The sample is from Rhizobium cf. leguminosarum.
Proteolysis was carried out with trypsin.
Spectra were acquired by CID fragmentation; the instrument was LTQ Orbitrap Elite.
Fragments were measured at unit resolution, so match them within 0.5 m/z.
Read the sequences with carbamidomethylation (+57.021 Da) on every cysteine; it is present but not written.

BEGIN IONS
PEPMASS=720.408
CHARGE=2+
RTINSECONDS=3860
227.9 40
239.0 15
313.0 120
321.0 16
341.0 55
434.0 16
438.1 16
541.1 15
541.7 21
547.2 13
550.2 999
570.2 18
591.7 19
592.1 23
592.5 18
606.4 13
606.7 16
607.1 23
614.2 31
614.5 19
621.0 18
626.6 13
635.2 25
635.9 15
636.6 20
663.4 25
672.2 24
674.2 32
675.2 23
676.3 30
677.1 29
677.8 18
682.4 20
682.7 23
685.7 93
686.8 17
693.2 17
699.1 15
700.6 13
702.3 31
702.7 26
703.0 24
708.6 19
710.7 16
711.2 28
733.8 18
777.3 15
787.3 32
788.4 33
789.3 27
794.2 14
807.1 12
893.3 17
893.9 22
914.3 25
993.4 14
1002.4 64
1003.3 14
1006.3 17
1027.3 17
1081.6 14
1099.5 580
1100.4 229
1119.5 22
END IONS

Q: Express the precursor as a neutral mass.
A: Neutral mass: 1438.801 Da; formula: (m/z − 1.00728) × 2.

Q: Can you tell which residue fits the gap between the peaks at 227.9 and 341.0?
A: Between the peaks lies a gap of 113.1, matching leucine or isoleucine (L/I), for which the residue mass is 113.1.

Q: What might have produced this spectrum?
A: LGGLPPQTELLSSK (high)

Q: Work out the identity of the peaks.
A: 676.3 = y6 | 1002.4 = y9 | 1099.5 = y10 | 550.2 = y10²⁺ | 227.9 = b3 | 341.0 = b4 | 663.4 = b7 | 1119.5 = b11 | 313.0 = a4 | 711.2 = parent-H2O²⁺ | 1003.3 = y9+i | 1100.4 = y10+i